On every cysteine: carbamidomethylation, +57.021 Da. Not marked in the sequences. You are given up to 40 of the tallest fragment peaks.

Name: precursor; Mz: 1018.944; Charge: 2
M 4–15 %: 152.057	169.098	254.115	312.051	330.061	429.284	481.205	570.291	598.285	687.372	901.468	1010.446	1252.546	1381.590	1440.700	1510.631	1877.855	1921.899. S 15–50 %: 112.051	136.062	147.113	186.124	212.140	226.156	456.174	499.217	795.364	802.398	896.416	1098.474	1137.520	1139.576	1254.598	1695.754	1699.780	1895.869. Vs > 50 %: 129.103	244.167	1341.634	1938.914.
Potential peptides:
  AS[Phospho]VGSDVSDTHVDEEGKPK (strong, 90%)
  ASVGS[Phospho]DVSDTHVDEEGKPK (very weak, 10%)
Positional isomers that this scan does not fully resolve.
Modified residues: phosphorylation on S2
Elemental formula: C80H130N23O37P
Theoretical neutral mass: 2035.8736 Da
Explained intensity: 62%
Cleavages seen: 11 of 18
Protein match: Uncharacterized protein (A0A913XAP5)
Residues: 846-864
Protein's organism: Exaiptasia diaphana
Order taken from the database: A1-V3, G4-D6, T10-H11, G16-K17
Fragment annotation (best match):
- y1, 147.113
- y2, 244.167
- y4, 429.284
- y6, 687.372
- y7, 802.398
- y8, 901.468
- y10, 1139.576
- y10^2, 570.291
- y11, 1254.598
- y12, 1341.634
- y13, 1440.700
- y16, 1699.780
- y1-18, 129.103
- y2-18, 226.156
- b6-98, 499.217
- b7-98, 598.285
- b12-98, 1137.520
- b13-98, 1252.546
- b14-98, 1381.590
- b15-98, 1510.631
- b17-98, 1695.754
- internal GK, 186.124
- internal HVDE, 481.205

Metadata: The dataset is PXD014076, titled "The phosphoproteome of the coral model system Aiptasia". Organism: Exaiptasia diaphana. The sample: material: whole anemones; extract: TiO2 phosphopeptide enrichment after high pH fractionation. Proteins were subjected to digestion with trypsin. Note that fragments of known charge are reported as if singly charged.